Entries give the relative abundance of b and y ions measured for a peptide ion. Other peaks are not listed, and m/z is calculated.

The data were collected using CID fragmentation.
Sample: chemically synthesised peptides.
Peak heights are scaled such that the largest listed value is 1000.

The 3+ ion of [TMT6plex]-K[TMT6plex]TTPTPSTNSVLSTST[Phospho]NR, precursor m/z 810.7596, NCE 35
289.162:50 y2
344.742:30 b2(2+)
373.147:30 y6(2+)
395.265:70 b3(2+)
429.689:10 y7(2+)
494.316:150 b5(2+)
542.842:10 b6(2+)
557.208:10 y4
586.358:60 b7(2+)
587.428:40 b1
630.285:10 y11(2+)
636.882:70 b8(2+)
658.256:30 y5
673.801:20 y12(2+)
688.476:20 b2
693.903:60 b9(2+)
722.327:60 y13(2+)
737.419:150 b10(2+)
745.288:70 y6
772.851:1000 y14(2+)
786.953:280 b11(2+)
789.523:190 b3
843.496:190 b12(2+)
858.372:70 y7
886.576:40 b4
922.425:30 y17(2+)
937.535:30 b14(2+)
957.440:20 y8
981.051:30 b15(2+)
987.624:80 b5
1044.472:30 y9
1071.558:10 b16(2+)
1128.580:30 b17(2+)
1158.515:20 y10
1346.595:30 y12
1443.648:10 y13
1544.695:10 y14

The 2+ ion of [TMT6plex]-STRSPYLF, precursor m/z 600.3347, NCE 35
279.170:80 y2
317.202:90 b1
331.195:80 b4(2+)
379.722:10 b5(2+)
418.250:50 b2
461.253:480 b6(2+)
517.795:1000 b7(2+)
539.286:70 y4
574.351:90 b3
626.318:100 y5
661.383:60 b4
782.420:30 y6
883.467:50 y7
921.499:150 b6
1034.583:60 b7

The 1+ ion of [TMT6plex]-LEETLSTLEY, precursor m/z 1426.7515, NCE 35
472.297:60 b2
601.339:120 b3
702.387:170 b4
815.471:300 b5
902.503:260 b6
1003.551:210 b7
1116.635:280 b8
1245.678:1000 b9

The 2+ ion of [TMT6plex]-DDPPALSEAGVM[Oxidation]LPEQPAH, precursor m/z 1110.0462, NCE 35
324.167:41 y3
345.197:92 b1
452.225:20 y4
460.224:1000 b2
557.277:10 b3
678.321:286 y6
725.367:61 b5
791.405:82 y7
838.451:112 b6
880.438:51 y17(2+)
925.483:41 b7
938.440:82 y8
1037.508:31 y9
1054.525:133 b8
1094.530:41 y10
1125.562:82 b9
1165.567:61 y11
1182.584:61 b10
1281.652:214 b11
1294.610:20 y12
1381.642:71 y13
1428.688:122 b12
1494.726:31 y14
1541.772:275 b13
1565.763:41 y15
1662.816:20 y16
1759.868:725 y17
1767.867:51 b15
1874.895:31 y18
1895.926:143 b16

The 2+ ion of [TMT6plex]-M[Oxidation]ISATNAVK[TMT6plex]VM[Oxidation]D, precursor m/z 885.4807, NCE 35
377.206:111 b1
490.290:111 b2
695.910:444 b9(2+)
737.406:222 y4
745.444:1000 b10(2+)
818.962:667 b11(2+)
836.475:222 y5
863.449:222 b6
934.487:111 b7
1021.555:111 y7
1033.555:222 b8
1122.603:111 y8
1193.640:111 y9
1280.672:222 y10
1393.756:111 y11

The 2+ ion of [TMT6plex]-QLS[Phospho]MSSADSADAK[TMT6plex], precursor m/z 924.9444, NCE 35
358.229:180 b1
376.276:340 y1
447.313:1000 y2
471.313:150 b2
497.256:10 y8(2+)
540.772:410 y9(2+)
562.340:130 y3
606.292:20 y10(2+)
633.377:60 y4
638.311:50 b3
689.792:60 y11(2+)
720.409:960 y5
746.334:60 y12(2+)
769.352:90 b4
835.436:160 y6
856.384:110 b5
906.473:930 y7
943.416:20 b6
993.505:180 y8
1014.453:60 b7
1080.537:330 y9
1129.480:380 b8
1211.578:330 y10
1216.512:20 b9
1287.549:50 b10
1378.576:90 y11
1402.576:390 b11
1473.613:120 b12
1491.660:50 y12

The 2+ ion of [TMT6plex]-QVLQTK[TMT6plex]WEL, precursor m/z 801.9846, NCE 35
358.229:290 b1
457.297:240 b2
570.381:270 b3
578.876:480 b6(2+)
623.374:10 y8(2+)
671.916:510 b7(2+)
698.440:200 b4
736.437:1000 b8(2+)
804.482:20 y4
905.529:210 y5
1033.588:200 y6
1146.672:320 y7
1156.745:30 b6
1245.740:230 y8

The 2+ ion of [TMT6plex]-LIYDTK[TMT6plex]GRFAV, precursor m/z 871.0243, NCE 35
343.254:210 b1
453.790:10 y6(2+)
456.338:180 b2
492.293:20 y4
504.314:370 y7(2+)
549.314:40 y5
561.827:30 y8(2+)
596.871:20 b6(2+)
619.402:100 b3
643.359:80 y9(2+)
699.901:70 y10(2+)
703.432:360 b8(2+)
734.429:990 b4
776.966:140 b9(2+)
812.485:380 b10(2+)
835.476:90 b5
906.572:50 y6
1007.620:1000 y7
1122.647:140 y8
1192.734:30 b6
1249.756:30 b7
1285.710:200 y9
1398.794:230 y10

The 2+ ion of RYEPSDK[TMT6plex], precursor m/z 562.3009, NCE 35
317.153:50 b5(2+)
320.172:100 b2
338.197:50 y4(2+)
376.276:1000 y1
449.214:500 b3
484.250:250 y6(2+)
491.303:100 y2
546.267:200 b4
633.299:100 b5
675.387:800 y4
748.326:950 b6
804.430:50 y5
967.493:250 y6

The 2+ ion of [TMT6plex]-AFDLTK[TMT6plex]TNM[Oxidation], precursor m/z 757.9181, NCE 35
301.207:110 b1
381.144:10 y3
420.228:60 y5(2+)
448.276:80 b2
563.303:1000 b3
567.850:280 b6(2+)
618.374:130 b7(2+)
675.395:760 b8(2+)
676.387:260 b4
738.402:50 y4
777.434:60 b5
839.449:70 y5
952.534:500 y6
1067.560:60 y7
1134.692:30 b6
1214.629:80 y8
1235.740:10 b7

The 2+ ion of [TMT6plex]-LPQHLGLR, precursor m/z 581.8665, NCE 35
175.119:30 y1
229.658:20 y4(2+)
343.254:330 b1
345.224:20 y3
353.216:100 b4(2+)
409.758:40 b5(2+)
410.743:20 y7(2+)
438.269:120 b6(2+)
458.309:30 y4
494.811:60 b7(2+)
568.366:70 b3
595.367:40 y5
705.424:80 b4
723.426:20 y6
818.509:40 b5
820.479:1000 y7
875.530:20 b6
988.614:70 b7

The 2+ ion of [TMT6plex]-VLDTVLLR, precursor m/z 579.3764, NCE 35
175.119:60 y1
288.203:10 y2
301.205:70 y5(2+)
329.239:120 b1
401.287:20 y3
442.323:70 b2
500.355:20 y4
557.350:1000 b3
601.403:800 y5
658.397:70 b4
716.430:70 y6
757.466:230 b5
829.514:200 y7
870.550:250 b6
983.634:130 b7